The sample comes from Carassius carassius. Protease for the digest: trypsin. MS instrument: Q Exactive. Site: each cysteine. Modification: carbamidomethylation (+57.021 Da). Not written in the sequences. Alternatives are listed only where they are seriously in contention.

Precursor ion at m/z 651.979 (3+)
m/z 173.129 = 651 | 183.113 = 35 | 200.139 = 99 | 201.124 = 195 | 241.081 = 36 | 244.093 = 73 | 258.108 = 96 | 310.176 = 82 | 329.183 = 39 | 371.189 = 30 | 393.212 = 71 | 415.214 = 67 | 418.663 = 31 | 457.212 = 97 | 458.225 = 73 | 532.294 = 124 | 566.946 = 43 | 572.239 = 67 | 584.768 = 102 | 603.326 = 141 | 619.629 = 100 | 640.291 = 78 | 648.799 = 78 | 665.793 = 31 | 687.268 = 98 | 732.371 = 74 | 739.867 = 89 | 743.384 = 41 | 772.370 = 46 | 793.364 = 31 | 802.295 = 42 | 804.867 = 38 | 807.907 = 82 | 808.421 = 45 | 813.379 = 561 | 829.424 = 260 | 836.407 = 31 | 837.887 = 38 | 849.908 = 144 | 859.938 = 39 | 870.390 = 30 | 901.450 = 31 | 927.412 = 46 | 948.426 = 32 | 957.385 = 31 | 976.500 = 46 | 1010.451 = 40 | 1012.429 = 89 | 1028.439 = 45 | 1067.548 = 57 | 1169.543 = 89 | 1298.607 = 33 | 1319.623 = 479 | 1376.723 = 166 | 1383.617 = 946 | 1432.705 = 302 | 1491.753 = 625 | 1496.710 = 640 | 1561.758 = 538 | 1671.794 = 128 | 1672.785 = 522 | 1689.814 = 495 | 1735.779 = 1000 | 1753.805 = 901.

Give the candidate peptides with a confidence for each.
* SLQELSQRPLDDDM[Oxidation]YK: 99%

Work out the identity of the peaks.
173.129: a(2); 183.113: b(2)-H2O; 201.124: b(2); 258.108: internal-QE; 310.176: y(2); 329.183: b(3); 393.212: y(3)-CH4SO; 457.212: y(3); 458.225: b(4); 572.239: y(4); 584.768: y(9)++; 640.291: y(10)-NH3++; 648.799: y(10)++; 687.268: y(5); 802.295: y(6); 804.867: y(13)-NH3++; 813.379: y(13)++; 948.426: y(8)-CH4SO; 1012.429: y(8); 1319.623: y(11)-CH4SO; 1383.617: y(11); 1432.705: y(12)-CH4SO; 1496.710: y(12); 1561.758: y(13)-CH4SO; 1689.814: y(14)-CH4SO; 1753.805: y(14)